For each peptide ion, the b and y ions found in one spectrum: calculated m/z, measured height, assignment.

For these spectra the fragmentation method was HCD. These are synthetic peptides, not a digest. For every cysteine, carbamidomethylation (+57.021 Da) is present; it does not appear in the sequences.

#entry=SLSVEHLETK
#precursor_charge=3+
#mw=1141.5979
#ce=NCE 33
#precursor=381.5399
147.113[100] [y1];
201.123[58] [b2];
248.160[57] [y2];
314.177[6] [y5^2+];
377.203[10] [y3];
378.698[6] [y6^2+];
428.232[6] [y7^2+];
471.748[14] [y8^2+];
490.287[24] [y4];
627.346[23] [y5];
756.389[28] [y6];
942.489[4] [y8]
//

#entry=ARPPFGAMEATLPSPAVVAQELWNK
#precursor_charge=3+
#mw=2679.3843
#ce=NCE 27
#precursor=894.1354
147.113[4] [y1];
228.146[11] [b2];
261.156[17] [y2];
447.235[19] [y3];
479.234[13] [b9^2+];
514.753[20] [b10^2+];
560.319[12] [y4];
565.277[48] [b11^2+];
621.819[45] [b12^2+];
627.846[57] [y11^2+];
670.345[3] [b13^2+];
671.362[4] [y12^2+];
689.362[11] [y5];
697.378[12] [b7];
719.888[80] [y13^2+];
776.430[12] [y14^2+];
817.420[15] [y6];
828.419[9] [b8];
847.440[4] [b17^2+];
888.457[45] [y7];
932.493[3] [b19^2+];
957.461[11] [b9];
987.526[47] [y8];
992.514[8] [y18^2+];
1028.498[13] [b10];
1086.594[17] [y9];
1129.546[33] [b11];
1157.631[4] [y10];
1242.630[94] [b12];
1254.684[39] [y11];
1341.716[11] [y12];
1426.715[10] [b14];
1438.769[100] [y13]
//

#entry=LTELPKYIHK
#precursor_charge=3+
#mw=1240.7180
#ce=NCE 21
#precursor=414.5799
147.113[6] [y1];
215.139[11] [b2];
280.663[1] [y4^2+];
284.172[1] [y2];
344.182[3] [b3];
393.237[5] [y6^2+];
397.256[1] [y3];
449.779[7] [y7^2+];
457.266[1] [b4];
514.300[44] [y8^2+];
548.313[2] [b9^2+];
560.319[2] [y4];
564.824[100] [y9^2+];
785.467[7] [y6];
845.477[1] [b7];
898.551[1] [y7];
958.561[1] [b8]
//

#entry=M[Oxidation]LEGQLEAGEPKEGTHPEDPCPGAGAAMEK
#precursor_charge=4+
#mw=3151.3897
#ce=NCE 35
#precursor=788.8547
147.113[21] [y1];
261.127[53] [b2];
276.155[13] [y2];
390.169[32] [b3];
407.196[17] [y3];
416.205[17] [y9^2+];
478.233[17] [y4];
496.220[7] [y10^2+];
544.747[8] [y11^2+];
575.249[12] [b5];
606.292[22] [y6];
650.316[36] [b12^2+];
677.329[13] [y7];
715.308[19] [y14^2+];
734.350[19] [y8];
817.376[6] [b7];
831.403[100] [y9];
860.056[7] [y25^3+];
964.764[8] [y28^3+];
991.434[35] [y10];
991.441[35] [y19^2+];
1039.967[22] [y20^2+];
1088.486[66] [y11];
1104.488[9] [y21^2+];
1132.999[10] [y22^2+];
1168.518[14] [y23^2+];
1429.609[17] [y14]
//

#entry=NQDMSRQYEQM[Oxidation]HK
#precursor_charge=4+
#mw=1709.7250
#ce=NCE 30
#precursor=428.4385
147.113[30] [y1];
243.109[17] [b2];
280.136[6] [y4^2+];
284.172[32] [y2];
358.136[3] [b3];
379.182[6] [y8^3+];
408.193[100] [y9^3+];
426.189[25] [y6^2+];
431.207[29] [y3];
451.873[60] [y10^3+];
490.215[30] [y11^3+];
490.219[30] [y7^2+];
559.266[29] [y4];
568.269[12] [y8^2+];
611.785[86] [y9^2+];
677.306[17] [y10^2+];
688.308[23] [y5];
734.819[4] [y11^2+];
851.372[4] [y6]
//

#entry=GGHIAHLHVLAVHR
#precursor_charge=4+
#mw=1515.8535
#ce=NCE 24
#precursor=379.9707
156.593[21] [y2^2+];
175.119[28] [y1];
206.127[13] [y3^2+];
241.645[12] [y4^2+];
252.109[30] [b3];
277.836[25] [y7^3+];
287.148[11] [b6^2+];
298.187[19] [y5^2+];
308.172[12] [b9^3+];
312.178[92] [y2];
315.531[24] [y8^3+];
361.217[17] [y9^3+];
365.193[7] [b4];
384.896[14] [y10^3+];
411.246[50] [y3];
412.220[98] [b8^2+];
416.251[38] [y7^2+];
422.591[29] [y11^3+];
436.230[9] [b5];
448.255[24] [b13^3+];
461.754[83] [b9^2+];
468.277[11] [y12^3+];
482.283[100] [y4];
518.296[47] [b10^2+];
553.815[50] [b11^2+];
573.289[28] [b6];
576.841[10] [y10^2+];
686.373[18] [b7];
694.436[14] [y6]
//

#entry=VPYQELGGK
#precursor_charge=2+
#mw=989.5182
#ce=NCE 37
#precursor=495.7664
147.113[11] [y1];
197.128[12] [b2];
204.134[14] [y2];
261.156[44] [y3];
360.192[1] [b3];
374.240[45] [y4];
397.706[2] [y7^2+];
446.232[63] [y8^2+];
488.250[2] [b4];
503.282[36] [y5];
617.293[2] [b5];
631.341[52] [y6];
794.404[100] [y7];
891.457[26] [y8]
//

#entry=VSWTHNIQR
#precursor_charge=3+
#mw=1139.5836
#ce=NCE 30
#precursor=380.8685
175.119[51] [y1];
187.108[13] [b2];
303.178[15] [y2];
334.185[67] [y5^2+];
384.709[64] [y6^2+];
416.262[22] [y3];
477.749[20] [y7^2+];
521.265[46] [y8^2+];
530.305[89] [y4];
667.363[76] [y5];
768.411[100] [y6]
//

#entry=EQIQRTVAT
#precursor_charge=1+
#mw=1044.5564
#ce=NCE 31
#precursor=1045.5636
258.108[46] [b2];
371.193[18] [b3];
547.320[16] [y5];
655.352[71] [b5];
675.378[19] [y6];
756.400[22] [b6];
855.468[22] [b7];
916.521[100] [y8];
926.505[74] [b8]
//

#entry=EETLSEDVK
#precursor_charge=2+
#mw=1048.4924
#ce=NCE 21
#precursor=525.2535
147.113[6] [y1];
246.181[9] [y2];
259.092[11] [b2];
345.687[2] [y6^2+];
360.140[3] [b3];
361.208[7] [y3];
396.211[16] [y7^2+];
460.732[1] [y8^2+];
473.224[1] [b4];
490.251[16] [y4];
577.283[100] [y5];
690.367[19] [y6];
791.415[31] [y7];
804.326[1] [b7]
//

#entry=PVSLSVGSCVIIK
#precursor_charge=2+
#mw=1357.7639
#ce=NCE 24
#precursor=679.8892
147.113[57] [y1];
197.128[68] [b2];
260.197[24] [y2];
284.160[57] [b3];
397.245[33] [b4];
484.277[17] [b5];
583.345[18] [b6];
776.433[75] [y7];
875.502[39] [y8];
962.534[100] [y9];
1075.618[29] [y10];
1162.650[74] [y11]
//

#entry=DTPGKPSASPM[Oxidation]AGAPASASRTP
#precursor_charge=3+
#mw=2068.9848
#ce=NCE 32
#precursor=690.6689
116.071[3] [y1];
217.082[13] [b2];
217.118[2] [y2];
345.182[1] [y7^2+];
371.156[1] [b4];
373.219[2] [y3];
393.709[55] [y8^2+];
421.206[1] [b9^2+];
429.227[3] [y9^2+];
457.738[1] [y10^2+];
460.251[7] [y4];
469.733[1] [b10^2+];
493.257[1] [y11^2+];
499.251[20] [b5];
531.289[7] [y5];
543.250[4] [b11^2+];
566.774[1] [y12^2+];
578.769[1] [b12^2+];
615.301[11] [y13^2+];
618.321[28] [y6];
642.798[1] [b14^2+];
658.817[1] [y14^2+];
689.358[19] [y7];
754.373[3] [b8];
786.410[100] [y8];
841.405[7] [b9];
850.425[1] [y18^2+];
857.448[6] [y9];
878.936[1] [y19^2+];
914.469[12] [y10];
927.462[5] [y20^2+];
985.506[7] [y11];
1085.493[1] [b11];
1132.542[1] [y12];
1156.530[1] [b12];
1213.552[1] [b13];
1229.594[1] [y13];
1284.589[2] [b14];
1316.626[1] [y14]
//

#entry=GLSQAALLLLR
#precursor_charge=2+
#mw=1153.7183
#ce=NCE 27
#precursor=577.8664
171.113[25] [b2];
175.119[11] [y1];
258.145[10] [b3];
288.203[16] [y2];
314.231[1] [y5^2+];
385.268[1] [y7^2+];
386.203[4] [b4];
401.287[29] [y3];
449.298[5] [y8^2+];
457.241[10] [b5];
492.814[14] [y9^2+];
514.371[38] [y4];
528.278[6] [b6];
549.356[1] [y10^2+];
627.455[44] [y5];
641.362[5] [b7];
698.492[84] [y6];
754.446[4] [b8];
769.529[100] [y7];
867.530[3] [b9];
897.588[18] [y8];
980.614[1] [b10];
984.620[32] [y9]
//